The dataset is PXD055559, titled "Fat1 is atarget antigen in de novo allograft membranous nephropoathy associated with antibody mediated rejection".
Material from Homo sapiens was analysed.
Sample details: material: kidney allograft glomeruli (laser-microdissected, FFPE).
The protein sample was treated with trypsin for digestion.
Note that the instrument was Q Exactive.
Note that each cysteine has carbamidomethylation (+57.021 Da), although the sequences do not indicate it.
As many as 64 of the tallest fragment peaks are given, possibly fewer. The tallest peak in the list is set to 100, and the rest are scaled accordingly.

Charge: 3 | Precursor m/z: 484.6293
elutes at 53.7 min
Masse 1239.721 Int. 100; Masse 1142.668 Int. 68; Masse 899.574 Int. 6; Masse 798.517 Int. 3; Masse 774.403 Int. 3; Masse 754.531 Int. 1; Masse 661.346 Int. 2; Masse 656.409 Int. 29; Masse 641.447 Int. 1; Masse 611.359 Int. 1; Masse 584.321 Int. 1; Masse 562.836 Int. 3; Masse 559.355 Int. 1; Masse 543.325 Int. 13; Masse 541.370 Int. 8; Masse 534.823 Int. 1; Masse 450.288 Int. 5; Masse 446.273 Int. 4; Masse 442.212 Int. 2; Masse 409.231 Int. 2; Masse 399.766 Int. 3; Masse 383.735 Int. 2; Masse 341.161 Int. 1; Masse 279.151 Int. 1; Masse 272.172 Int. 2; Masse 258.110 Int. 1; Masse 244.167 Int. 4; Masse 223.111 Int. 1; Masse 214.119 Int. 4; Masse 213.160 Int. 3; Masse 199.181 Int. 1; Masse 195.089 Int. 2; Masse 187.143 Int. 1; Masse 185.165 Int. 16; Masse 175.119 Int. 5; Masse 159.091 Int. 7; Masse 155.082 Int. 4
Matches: {"LVPGWTK[+14.0157]PITIGR": 0.90}
Calculated monoisotopic mass: 1450.8660 Da
Share of listed intensity explained: 89%
Order not shown by the fragments: L1-V2, T10-G12
Fragment matches: 155.082: internal PG, 159.091: imm W, 175.119: y1, 185.165: a2, 213.160: b2, 244.167: internal TK[+14.0157], 341.161: internal PGW, 399.766: y7²⁺, 442.212: internal PGWT, 446.273: y4, 450.288: y8²⁺, 543.325: y9²⁺, 559.355: y5, 562.836: y10-H2O²⁺, 584.321: internal PGWTK[+14.0157], 611.359: y11-H2O²⁺, 656.409: y6, 798.517: y7, 899.574: y8, 1142.668: y10, 1239.721: y11